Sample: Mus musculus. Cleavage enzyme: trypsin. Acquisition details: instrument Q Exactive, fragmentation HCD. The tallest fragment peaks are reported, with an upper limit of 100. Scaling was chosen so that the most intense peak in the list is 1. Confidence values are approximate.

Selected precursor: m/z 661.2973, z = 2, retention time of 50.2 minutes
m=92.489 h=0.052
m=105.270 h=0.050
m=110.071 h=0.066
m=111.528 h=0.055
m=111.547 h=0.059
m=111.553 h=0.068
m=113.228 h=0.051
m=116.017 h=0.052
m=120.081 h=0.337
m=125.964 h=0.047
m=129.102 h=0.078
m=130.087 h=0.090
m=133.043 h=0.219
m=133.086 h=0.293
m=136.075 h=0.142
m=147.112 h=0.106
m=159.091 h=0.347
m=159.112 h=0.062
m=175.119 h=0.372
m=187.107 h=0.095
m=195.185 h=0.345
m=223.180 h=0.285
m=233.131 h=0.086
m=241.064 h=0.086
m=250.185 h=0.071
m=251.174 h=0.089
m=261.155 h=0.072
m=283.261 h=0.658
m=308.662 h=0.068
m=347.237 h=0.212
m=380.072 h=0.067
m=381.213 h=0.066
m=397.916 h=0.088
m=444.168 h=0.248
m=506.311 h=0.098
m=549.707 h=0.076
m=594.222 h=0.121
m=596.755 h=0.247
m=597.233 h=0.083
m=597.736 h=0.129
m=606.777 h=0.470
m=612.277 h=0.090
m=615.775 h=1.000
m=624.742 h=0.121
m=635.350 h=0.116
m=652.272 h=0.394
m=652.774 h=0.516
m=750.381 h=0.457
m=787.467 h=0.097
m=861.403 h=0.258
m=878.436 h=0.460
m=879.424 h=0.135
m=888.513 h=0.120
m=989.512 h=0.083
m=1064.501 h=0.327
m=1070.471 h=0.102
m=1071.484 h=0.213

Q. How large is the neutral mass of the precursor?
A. 1320.580 Da, where the mass equals 2 times (m/z − 1.00728).

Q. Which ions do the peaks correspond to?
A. 175.12 [y1 +R], 506.31 [y4 +AFI], 635.35 [y5 +E], 750.38 [y6 +D], 878.44 [y7 +Q], 444.17 [b3 +C[+57.0215]PW], 861.40 [y7-NH3], 133.04 [a1], 120.08 [F immonium], 159.09 [W immonium]

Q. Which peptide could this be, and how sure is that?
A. C[+57.0215]PWQDEAFIR
Assignment confidence: 90%

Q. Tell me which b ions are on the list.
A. b3.

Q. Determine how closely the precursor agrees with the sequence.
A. The calculated value is m/z 661.3033, and the resulting error is -9.1 ppm.